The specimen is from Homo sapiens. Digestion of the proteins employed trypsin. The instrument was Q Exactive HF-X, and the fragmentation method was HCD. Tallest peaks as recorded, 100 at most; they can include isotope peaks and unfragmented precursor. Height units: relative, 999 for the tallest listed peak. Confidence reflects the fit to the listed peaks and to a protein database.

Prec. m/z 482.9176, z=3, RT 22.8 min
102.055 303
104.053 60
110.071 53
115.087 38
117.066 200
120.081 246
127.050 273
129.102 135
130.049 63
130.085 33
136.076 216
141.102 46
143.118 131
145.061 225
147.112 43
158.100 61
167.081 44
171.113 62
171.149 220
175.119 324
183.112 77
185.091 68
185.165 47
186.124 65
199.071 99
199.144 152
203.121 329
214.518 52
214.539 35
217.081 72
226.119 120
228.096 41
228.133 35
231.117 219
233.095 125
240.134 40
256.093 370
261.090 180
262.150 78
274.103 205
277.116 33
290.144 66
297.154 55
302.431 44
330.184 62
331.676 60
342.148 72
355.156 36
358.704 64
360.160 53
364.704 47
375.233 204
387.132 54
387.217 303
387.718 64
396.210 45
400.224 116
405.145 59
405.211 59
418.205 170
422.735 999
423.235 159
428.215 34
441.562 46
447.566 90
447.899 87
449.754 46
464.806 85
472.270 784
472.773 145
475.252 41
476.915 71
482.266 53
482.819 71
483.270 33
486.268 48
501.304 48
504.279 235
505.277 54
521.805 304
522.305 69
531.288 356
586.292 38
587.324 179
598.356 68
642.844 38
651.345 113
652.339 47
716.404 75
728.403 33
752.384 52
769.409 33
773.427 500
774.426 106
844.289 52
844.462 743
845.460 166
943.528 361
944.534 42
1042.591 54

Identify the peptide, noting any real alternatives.
GSEMVVAGK[Carbamidomethyl]LQDR
How sure: fairly confident
Lower-ranked matches: none found

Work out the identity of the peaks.
175.119 -> y1, 290.144 -> y2, 418.205 -> y3, 531.288 -> y4, 716.404 -> y5, 358.704 -> y5++, 773.427 -> y6, 387.217 -> y6++, 844.462 -> y7, 422.735 -> y7++, 943.528 -> y8, 472.270 -> y8++, 1042.591 -> y9, 521.805 -> y9++, 587.324 -> y10++, 145.061 -> b2, 274.103 -> b3, 405.145 -> b4, 642.844 -> y11-H2O++, 127.050 -> b2-H2O, 256.093 -> b3-H2O, 387.132 -> b4-H2O, 117.066 -> a2, 476.915 -> prec-H2O+++, 143.118 -> int. VA-CO, 171.113 -> int. VA, 171.149 -> int. VV-CO, 199.071 -> int. SE-H2O, 199.144 -> int. VV, 203.121 -> int. MV-CO, 217.081 -> int. SE, 228.133 -> int. VAG, 231.117 -> int. MV, 233.095 -> int. EM-CO, 261.090 -> int. EM, 330.184 -> int. MVV, 342.148 -> int. EMV-H2O, 360.160 -> int. EMV, 102.055 -> imm E, 104.053 -> imm M, 387.718 -> y6++ 13C, 423.235 -> y7++ 13C, 472.773 -> y8++ 13C, 522.305 -> y9++ 13C, 774.426 -> y6 13C, 845.460 -> y7 13C, 944.534 -> y8 13C

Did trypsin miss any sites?
There are none.

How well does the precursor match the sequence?
Calculated m/z 482.9172 implies an error of +0.9 ppm.